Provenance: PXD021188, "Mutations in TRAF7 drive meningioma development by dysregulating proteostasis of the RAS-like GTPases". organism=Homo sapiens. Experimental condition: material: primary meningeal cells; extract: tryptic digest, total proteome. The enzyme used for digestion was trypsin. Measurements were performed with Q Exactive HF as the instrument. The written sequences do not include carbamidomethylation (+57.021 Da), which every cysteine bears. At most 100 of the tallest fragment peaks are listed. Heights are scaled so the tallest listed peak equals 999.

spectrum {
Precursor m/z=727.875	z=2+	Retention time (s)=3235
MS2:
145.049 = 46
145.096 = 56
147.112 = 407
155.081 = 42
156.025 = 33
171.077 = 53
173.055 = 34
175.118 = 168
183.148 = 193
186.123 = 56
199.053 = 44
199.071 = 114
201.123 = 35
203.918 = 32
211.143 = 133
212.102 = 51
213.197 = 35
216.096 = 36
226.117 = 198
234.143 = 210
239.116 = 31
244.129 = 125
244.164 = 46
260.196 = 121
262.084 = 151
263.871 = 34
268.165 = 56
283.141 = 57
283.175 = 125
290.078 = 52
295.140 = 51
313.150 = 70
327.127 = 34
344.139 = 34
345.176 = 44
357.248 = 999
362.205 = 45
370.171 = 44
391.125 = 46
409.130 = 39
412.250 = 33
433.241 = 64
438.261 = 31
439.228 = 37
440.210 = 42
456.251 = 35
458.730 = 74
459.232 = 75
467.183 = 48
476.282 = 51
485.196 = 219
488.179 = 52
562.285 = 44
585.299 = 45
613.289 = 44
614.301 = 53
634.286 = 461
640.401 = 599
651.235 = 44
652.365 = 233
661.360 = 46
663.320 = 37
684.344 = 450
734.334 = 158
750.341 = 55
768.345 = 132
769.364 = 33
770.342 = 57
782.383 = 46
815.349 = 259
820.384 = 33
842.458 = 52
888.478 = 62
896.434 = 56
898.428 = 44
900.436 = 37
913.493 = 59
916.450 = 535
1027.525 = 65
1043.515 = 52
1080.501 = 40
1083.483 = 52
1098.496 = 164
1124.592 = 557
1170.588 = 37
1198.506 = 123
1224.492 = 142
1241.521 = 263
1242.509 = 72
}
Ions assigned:
mz,ion
147.112,y1 +K
260.196,y2 +L
357.248,y3 +P
640.401,y6 +PSV
842.458,y8 +SD
913.493,y9 +A
1027.525,y10 +N
1124.592,y11 +P
613.289,b6
815.349,b8 +SD
1098.496,b11 +PSV
313.150,b3-H2O
1080.501,b11-H2O
585.299,a6
283.141,internal PNA
370.171,internal PNAS
485.196,internal PNASD
Proposed peptide: SDKPNASDPSVPLK
Assignment confidence: almost certain, 99%
PTMs: none
Matched intensity: 37%
Bonds covered: 8 of 13
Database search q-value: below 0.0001
Neutral mass: 1453.735 Da